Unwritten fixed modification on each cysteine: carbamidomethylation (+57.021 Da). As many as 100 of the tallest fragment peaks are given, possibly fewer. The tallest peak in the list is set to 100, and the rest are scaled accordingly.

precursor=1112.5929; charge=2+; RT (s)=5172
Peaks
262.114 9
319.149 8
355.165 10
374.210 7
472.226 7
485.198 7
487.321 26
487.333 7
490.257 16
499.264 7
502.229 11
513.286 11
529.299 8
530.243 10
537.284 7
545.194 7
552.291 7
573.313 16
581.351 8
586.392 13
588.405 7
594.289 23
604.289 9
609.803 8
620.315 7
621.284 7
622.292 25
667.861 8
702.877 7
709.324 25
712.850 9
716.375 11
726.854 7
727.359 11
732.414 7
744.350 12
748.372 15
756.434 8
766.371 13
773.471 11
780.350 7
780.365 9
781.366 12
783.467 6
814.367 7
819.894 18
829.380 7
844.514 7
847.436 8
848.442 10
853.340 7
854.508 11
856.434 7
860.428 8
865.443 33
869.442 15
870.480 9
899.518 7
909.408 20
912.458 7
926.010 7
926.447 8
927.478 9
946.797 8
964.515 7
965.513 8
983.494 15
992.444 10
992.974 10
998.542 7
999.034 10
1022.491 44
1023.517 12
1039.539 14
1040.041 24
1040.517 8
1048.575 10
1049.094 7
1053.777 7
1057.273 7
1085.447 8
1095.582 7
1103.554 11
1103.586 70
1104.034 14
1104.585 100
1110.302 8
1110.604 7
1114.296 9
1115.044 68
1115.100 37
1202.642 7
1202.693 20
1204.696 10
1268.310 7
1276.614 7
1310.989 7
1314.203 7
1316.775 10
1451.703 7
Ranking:
* EVQQHSAELPVYAWVNLIK | 98%
PTMs: none
Bonds covered: 13 of 18
Neutral mass: 2223.171 Da
Fragment matches:
y4: 487.321
WVNL internal: 513.286
y5: 586.392
b5-H2O: 604.289
b11^2: 609.803
b5: 622.292
b6: 709.324
PVYAWV internal: 716.375
b13^2: 726.854
b13^2 13C: 727.359
b7: 780.365
b14^2: 819.894
b15-H2O^2: 860.428
b15^2: 869.442
y15^2: 870.480
b8: 909.408
y16-NH3^2: 926.010
b16^2: 926.447
y17^2: 998.542
b9: 1022.491
b18^2: 1039.539
b18^2 13C: 1040.041
precursor-H2O^2: 1103.586
y10: 1202.693

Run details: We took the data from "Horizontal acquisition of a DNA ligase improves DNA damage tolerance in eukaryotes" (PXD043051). The sample was prepared from Adineta vaga. The sample: material: whole animal soluble protein extract. Peptides were produced with trypsin as the protease. For these measurements the instrument was timsTOF Pro.